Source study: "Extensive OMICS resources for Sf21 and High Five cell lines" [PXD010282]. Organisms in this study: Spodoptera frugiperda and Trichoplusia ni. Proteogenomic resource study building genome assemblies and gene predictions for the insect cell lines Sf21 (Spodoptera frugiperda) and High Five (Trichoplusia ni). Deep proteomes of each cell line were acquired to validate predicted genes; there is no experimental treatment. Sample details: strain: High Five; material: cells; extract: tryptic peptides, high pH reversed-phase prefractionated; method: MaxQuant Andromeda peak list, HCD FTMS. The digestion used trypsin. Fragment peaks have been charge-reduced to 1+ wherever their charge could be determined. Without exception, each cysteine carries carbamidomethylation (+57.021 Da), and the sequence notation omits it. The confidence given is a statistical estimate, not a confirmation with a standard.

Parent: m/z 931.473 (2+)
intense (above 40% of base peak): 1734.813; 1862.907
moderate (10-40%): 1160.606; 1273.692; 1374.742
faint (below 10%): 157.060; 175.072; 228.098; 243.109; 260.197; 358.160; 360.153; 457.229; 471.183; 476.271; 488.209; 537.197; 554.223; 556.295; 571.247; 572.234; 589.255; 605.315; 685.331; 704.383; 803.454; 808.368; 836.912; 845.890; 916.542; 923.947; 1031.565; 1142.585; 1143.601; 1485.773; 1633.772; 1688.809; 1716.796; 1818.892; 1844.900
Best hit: SSANQTIEDIVVESELK
Certainty: very high
Modified residues: none
Elemental formula: C78H132N20O32
Calculated monoisotopic mass: 1860.9317 Da
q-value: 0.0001
Protein's organism: Trichoplusia ni
Matched peaks:
* 157.060 = b2-H2O
* 175.072 = b2
* 228.098 = b3-H2O
* 260.197 = y2
* 358.160 = internal IED
* 360.153 = b4
* 457.229 = internal EDIV
* 471.183 = b5-NH3
* 476.271 = y4
* 488.209 = b5
* 571.247 = b6-H2O
* 572.234 = b6-NH3
* 589.255 = b6
* 605.315 = y5
* 704.383 = y6
* 803.454 = y7
* 916.542 = y8
* 1031.565 = y9
* 1142.585 = y10-H2O
* 1160.606 = y10
* 1273.692 = y11
* 1374.742 = y12
* 1485.773 = y13-NH3